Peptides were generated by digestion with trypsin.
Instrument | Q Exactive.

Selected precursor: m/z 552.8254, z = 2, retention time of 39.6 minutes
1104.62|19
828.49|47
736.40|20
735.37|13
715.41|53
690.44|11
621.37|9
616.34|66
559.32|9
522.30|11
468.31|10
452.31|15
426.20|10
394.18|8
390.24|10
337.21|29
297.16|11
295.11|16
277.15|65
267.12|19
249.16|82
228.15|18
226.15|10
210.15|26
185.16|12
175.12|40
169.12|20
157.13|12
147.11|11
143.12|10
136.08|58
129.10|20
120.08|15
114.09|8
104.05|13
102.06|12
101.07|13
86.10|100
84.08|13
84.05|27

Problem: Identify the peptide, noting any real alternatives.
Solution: IYIVGGLVDR - 99%

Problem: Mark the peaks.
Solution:
86.10: immonium L/I
136.08: immonium Y
175.12: y1
249.16: a2
277.15: b2
390.24: b3
559.32: y5
616.34: y6
715.41: y7
828.49: y8

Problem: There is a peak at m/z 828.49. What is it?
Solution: Ion: y8. m/z: 828.49. Corresponds to the last 8 residues (IVGGLVDR), charge 1+.

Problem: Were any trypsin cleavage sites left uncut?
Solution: Zero missed sites.